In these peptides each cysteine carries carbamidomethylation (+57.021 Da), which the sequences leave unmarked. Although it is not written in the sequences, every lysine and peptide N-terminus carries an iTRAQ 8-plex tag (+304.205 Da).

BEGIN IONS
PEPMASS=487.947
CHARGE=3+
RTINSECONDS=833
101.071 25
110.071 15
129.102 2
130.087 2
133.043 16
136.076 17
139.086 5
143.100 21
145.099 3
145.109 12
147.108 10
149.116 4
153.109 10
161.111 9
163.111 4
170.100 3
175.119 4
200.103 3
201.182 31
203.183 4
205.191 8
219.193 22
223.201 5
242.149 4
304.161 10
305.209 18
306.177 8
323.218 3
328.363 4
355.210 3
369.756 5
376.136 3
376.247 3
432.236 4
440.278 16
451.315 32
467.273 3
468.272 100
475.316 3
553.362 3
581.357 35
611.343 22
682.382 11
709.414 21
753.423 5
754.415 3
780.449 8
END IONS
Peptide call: YIQAACK
Match probability: 99%
Not ruled out: none close
Modifications: only the fixed ones; Chemical formula: C51[13C]14H108N16[15N]2O17S; Explained intensity: 61%; Bond coverage: 6 of 6; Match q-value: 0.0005; Observed mass: 1460.819 Da
Explained peaks: b1 at 468.272, b2 at 581.357, y1 at 451.315, imm Q at 101.071, y2 at 611.343, b3 at 709.414, cleaved tag at 305.209, imm Y at 136.076, imm C(cam) at 133.043, a1 at 440.278, y3 at 682.382, b4 at 780.449, y2²⁺ at 306.177, y4 at 753.423, internal IQ at 242.149, internal QA at 200.103, a2 at 553.362

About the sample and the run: The protease here was trypsin. MS/MS acquired on Q Exactive.